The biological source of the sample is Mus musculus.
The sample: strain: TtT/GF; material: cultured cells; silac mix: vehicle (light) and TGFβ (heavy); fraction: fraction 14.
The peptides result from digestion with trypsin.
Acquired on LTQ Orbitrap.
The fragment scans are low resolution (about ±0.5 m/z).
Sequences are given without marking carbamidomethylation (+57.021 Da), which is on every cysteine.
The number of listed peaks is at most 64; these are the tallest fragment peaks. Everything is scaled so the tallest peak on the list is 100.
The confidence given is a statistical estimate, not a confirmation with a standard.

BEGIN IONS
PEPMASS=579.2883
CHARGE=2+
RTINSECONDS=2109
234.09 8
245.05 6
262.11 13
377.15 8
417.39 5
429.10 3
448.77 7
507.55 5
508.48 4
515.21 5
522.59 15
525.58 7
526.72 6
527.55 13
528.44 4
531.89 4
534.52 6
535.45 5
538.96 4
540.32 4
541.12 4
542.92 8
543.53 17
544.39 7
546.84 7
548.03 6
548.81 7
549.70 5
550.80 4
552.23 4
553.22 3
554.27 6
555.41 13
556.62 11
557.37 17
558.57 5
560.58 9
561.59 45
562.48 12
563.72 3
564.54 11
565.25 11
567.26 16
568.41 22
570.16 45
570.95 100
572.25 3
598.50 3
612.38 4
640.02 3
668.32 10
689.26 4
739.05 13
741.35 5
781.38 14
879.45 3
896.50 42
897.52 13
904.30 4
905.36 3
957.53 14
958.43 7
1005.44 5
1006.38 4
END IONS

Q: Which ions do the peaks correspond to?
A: 554.27 is y4, 668.32 is y5, 781.38 is y6, 896.50 is y7, 448.77 is y7++, 522.59 is y8++, 262.11 is b2, 377.15 is b3, 741.35 is b6, 904.30 is b7, 1005.44 is b8, 879.45 is y7-NH3, 245.05 is b2-NH3, 234.09 is a2, 570.16 is parent-H2O++, 897.52 is y7 iso1, 1006.38 is b8 iso1

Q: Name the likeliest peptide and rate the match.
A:
1. NFDINHYTK[Label:13C(6)], probability 0.99

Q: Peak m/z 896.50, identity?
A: m/z: 896.50 | Ion: y7 | Description: the last 7 residues (DINHYTK), charge 1+